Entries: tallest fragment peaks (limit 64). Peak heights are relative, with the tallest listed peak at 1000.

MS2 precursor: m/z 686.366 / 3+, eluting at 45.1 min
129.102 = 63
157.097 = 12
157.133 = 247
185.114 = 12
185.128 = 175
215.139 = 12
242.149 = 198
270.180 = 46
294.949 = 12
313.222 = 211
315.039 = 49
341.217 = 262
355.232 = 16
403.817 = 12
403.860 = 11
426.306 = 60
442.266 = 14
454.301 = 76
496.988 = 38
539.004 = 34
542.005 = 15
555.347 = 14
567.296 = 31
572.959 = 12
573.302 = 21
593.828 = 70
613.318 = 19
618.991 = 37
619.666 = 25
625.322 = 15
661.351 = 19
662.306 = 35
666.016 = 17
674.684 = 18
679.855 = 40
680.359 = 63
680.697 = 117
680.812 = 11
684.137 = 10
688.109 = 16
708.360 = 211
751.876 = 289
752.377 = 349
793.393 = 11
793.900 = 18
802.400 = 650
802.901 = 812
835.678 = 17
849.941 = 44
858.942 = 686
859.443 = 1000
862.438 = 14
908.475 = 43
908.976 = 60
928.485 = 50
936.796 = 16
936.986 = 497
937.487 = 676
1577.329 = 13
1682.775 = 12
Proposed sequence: AIGVLTSGGDAQGMNAAVRAVV
Confidence: 0.90
PTMs: none | Theoretical neutral mass: 2056.0735 Da | Neutral mass: 2056.076 Da
Matched peaks: 859.443 y18^2+i, 802.901 y17^2+i, 858.942 y18^2, 937.487 y20^2+i, 802.400 y17^2, 936.986 y20^2, 752.377 y16^2+i, 751.876 y16^2, 341.217 b4, 157.133 a2, 313.222 a4, 708.360 y15^2, 242.149 b3, 185.128 b2, 680.697 parent-17^3, 454.301 b5, 593.828 y12^2, 129.102 internal GV-28, 680.359 parent-18^3, 426.306 a5, 908.976 y19^2+i, 928.485 y20-17^2, 270.180 y3-18, 849.941 y18-18^2, 908.475 y19^2, 679.855 y14^2, 793.900 y17-18^2+i, 555.347 b6, 157.097 internal GV, 215.139 internal LT, 793.393 y17-18^2

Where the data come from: The analysed material came from Homo sapiens. These are HCD spectra.